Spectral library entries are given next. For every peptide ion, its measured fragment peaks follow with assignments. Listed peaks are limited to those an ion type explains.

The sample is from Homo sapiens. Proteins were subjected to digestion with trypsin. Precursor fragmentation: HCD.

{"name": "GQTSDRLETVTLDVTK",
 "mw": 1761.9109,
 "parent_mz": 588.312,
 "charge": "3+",
 "data": [[789.424, 999, "y_14++"], [186.088, 559, "b_2"], [676.388, 506, "y_6"], [169.061, 453, "b_2-NH3"], [248.161, 400, "y_2"], [738.900, 360, "y_13++"], [147.113, 324, "y_1"], [129.103, 270, "y_1-H2O"], [130.086, 194, "y_1-NH3"], [347.229, 185, "y_3"], [575.341, 166, "y_5"], [462.256, 165, "y_4"], [330.166, 163, "internal-ETV"], [173.129, 145, "internal-TV-CO"], [876.506, 142, "y_8"], [775.460, 118, "y_7"], [201.124, 111, "internal-TV"], [780.420, 106, "y_14-H2O++"], [187.144, 80, "internal-TL-CO"], [230.150, 77, "y_2-H2O"], [215.139, 75, "internal-TL"], [637.870, 75, "y_11++"], [287.135, 74, "b_3"], [695.384, 67, "y_12++"], [429.235, 65, "internal-VTLD"], [102.055, 60, "imm E"], [988.471, 57, "b_9"], [887.419, 56, "b_8"], [101.071, 56, "imm Q"], [970.462, 53, "b_9-H2O"], [158.092, 51, "a_2"], [270.109, 50, "b_3-NH3"], [844.938, 45, "y_15-NH3++"], [1005.549, 45, "y_9"], [971.451, 44, "b_9-NH3"], [730.392, 43, "y_13-NH3++"]]}
Match confidence: 0.99

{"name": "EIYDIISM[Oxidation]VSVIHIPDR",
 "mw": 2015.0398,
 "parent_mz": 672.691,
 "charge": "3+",
 "data": [[215.140, 999, "a_2"], [387.201, 996, "y_3"], [936.543, 679, "y_8"], [635.339, 587, "y_11++"], [279.099, 539, "internal-YD"], [136.076, 529, "imm Y"], [637.351, 498, "y_5"], [691.879, 425, "y_12++"], [750.430, 388, "y_6"], [500.288, 308, "y_4"], [392.184, 249, "internal-IYD"], [175.120, 245, "y_1"], [243.136, 243, "b_2"], [388.195, 239, "b_3-H2O"], [503.219, 213, "b_4-H2O"], [659.882, 205, "y_12-CH4SO++"], [1269.656, 131, "y_11"], [849.495, 106, "y_7"], [603.339, 104, "y_11-CH4SO++"], [748.429, 98, "y_13++"], [1035.598, 96, "y_9"], [201.124, 88, "internal-IS"], [235.078, 62, "internal-SM[Oxidation]"]]}
Match confidence: 0.99

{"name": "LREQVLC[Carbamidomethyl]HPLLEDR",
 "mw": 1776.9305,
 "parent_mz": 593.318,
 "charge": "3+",
 "data": [[742.410, 999, "y_6"], [899.478, 435, "b_7"], [1036.536, 283, "b_8"], [532.273, 225, "y_4"], [371.708, 220, "y_6++"], [739.445, 202, "b_6"], [645.357, 191, "y_5"], [1008.538, 148, "a_8"], [626.361, 141, "b_5"], [175.119, 135, "y_1"], [1039.500, 133, "y_8"], [518.772, 123, "b_8++"], [290.146, 114, "y_2"], [871.479, 100, "a_7"], [183.149, 89, "internal-PL-CO"], [879.473, 75, "y_7"], [211.144, 68, "internal-PL"], [711.451, 66, "a_6"], [527.290, 58, "b_4"], [598.364, 45, "a_5"], [133.043, 44, "imm C(cam)"], [802.414, 38, "b_13++"], [440.234, 37, "y_7++"], [567.299, 21, "b_9++"], [568.294, 21, "internal-PLLED"], [680.387, 20, "b_11++"], [419.188, 19, "y_3"], [623.840, 19, "b_10++"], [431.233, 18, "y_7-H2O++"], [253.166, 17, "b_2-NH3"], [453.271, 17, "internal-PLLE"]]}
Match confidence: 0.99